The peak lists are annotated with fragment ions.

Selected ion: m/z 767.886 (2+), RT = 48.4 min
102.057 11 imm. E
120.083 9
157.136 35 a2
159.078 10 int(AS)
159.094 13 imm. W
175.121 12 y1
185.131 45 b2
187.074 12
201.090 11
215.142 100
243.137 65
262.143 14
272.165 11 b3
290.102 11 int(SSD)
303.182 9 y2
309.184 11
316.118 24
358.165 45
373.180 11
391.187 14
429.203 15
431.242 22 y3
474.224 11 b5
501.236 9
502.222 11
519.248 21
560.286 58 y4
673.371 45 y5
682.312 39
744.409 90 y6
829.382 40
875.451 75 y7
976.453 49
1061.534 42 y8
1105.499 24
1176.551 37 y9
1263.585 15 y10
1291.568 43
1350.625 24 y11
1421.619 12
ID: LASSDWMAIEQQR, probability 0.90
Modified residues: none
Explained intensity: 50%
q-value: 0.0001
Precursor neutral mass: 1533.757 Da
Residues the ladder does not order: L1-A2
Probably mixed in: LEDAEFFYQEDK/2 at m/z 767.35, with b2 243.137, y2 262.143, b3 358.165, y3 391.187, b4 429.203, y4 519.248, y5 682.312, y6 829.382, y7 976.453, y8 1105.499, y10 1291.568

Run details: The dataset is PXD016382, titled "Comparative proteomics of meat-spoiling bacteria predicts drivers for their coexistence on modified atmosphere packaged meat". The sample: material: bacterial cells; medium: meat simulation medium; time: exponential growth phase. Proteolysis was carried out with trypsin. The instrument in this experiment was Q Exactive HF-X; ions were fragmented by HCD.